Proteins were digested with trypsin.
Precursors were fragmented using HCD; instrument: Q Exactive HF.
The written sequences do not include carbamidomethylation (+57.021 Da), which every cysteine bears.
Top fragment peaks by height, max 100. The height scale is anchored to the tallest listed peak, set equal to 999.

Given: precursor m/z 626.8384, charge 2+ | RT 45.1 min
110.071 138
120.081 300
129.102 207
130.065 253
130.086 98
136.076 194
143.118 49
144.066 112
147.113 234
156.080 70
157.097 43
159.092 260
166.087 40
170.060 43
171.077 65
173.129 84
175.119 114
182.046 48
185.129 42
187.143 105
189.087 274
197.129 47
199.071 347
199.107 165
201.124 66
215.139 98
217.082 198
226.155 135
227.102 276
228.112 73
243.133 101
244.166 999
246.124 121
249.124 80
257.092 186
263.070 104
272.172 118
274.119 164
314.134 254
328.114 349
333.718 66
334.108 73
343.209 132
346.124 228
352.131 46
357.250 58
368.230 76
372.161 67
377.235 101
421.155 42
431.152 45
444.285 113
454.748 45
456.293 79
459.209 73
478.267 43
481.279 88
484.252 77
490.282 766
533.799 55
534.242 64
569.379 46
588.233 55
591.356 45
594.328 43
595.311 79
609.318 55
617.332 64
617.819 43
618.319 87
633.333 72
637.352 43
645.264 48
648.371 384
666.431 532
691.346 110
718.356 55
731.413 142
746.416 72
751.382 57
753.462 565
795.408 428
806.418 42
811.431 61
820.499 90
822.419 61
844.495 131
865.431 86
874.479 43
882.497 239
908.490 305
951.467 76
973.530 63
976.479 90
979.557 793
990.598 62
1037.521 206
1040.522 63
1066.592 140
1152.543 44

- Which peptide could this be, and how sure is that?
  WSPESPLLAPR, probability 0.99

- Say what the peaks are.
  {"y9": 979.557, "y9++": 490.282, "y7": 753.462, "y6": 666.431, "imm(W)": 159.092, "int(SPE)": 314.134, "y8": 882.497, "b2": 274.119, "y10": 1066.592, "y3": 343.209, "a2": 246.124, "y2": 272.172, "y1": 175.119, "y7++": 377.235, "y9-H2O++": 481.279, "precursor-NH3++": 618.319, "y4": 456.293, "y7-H2O++": 368.230, "y6++": 333.718, "y10++": 533.799, "y5": 569.379, "int(PESPLL)": 637.352}
Apparently also in the isolation window: DTELM(+15.99)GFSIPK, 2+, precursor 627.31. Ions: y1 147.113, b2 217.082, y2 244.166, b3 346.124, y3 357.250, y4 444.285, b4 459.209, y6 648.371, y7 795.408, y8 908.490